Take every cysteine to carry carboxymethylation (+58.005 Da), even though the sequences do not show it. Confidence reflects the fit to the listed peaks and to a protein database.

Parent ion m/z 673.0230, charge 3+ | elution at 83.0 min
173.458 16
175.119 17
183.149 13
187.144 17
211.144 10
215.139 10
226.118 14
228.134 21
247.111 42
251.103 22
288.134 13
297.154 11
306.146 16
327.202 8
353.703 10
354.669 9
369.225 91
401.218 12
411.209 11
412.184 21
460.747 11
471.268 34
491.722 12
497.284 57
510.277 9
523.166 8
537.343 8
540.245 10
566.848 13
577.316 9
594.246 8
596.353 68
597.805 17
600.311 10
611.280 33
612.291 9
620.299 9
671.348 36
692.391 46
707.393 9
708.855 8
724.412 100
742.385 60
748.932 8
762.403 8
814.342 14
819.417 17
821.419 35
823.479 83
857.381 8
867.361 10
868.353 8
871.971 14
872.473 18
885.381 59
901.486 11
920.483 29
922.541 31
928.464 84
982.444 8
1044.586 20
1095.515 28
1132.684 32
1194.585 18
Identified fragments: y1 +R at 175.119, y3 +PP at 369.225, y4 +Q at 497.284, y5 +V at 596.353, y6 +Q at 724.412, y7 +V at 823.479, y8 +V at 922.541, y10 +PL at 1132.684, y10++ at 566.848, b7 at 814.342, b8 +A at 885.381, b10 +PL at 1095.515, b11 +V at 1194.585, b8-H2O at 867.361, b8-NH3 at 868.353, a2 at 247.111, a8 at 857.381, internal LP-CO at 183.149, internal LP at 211.144, internal PQ at 226.118, internal VQ at 228.134, internal PQA at 297.154, internal VVQ at 327.202, internal PQAD at 412.184, internal PLVVQ at 537.343, internal PQADQ at 540.245, internal PQADQA at 611.280
Rank 1: CLPQADQAPLVVQVQPPR - firm
Molecular formula: C88H145N25O27S
Calculated mass: 2016.0462 Da
Bonds covered: 9 of 17
Precursor neutral mass: 2016.047 Da
Order taken from the database: C1-Q7, P9-L10

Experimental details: Sample origin: Sus scrofa. Sample conditions: material: vocal fold; treatment: decellularized. Protein cleavage by trypsin. Spectra were acquired on Orbitrap Fusion.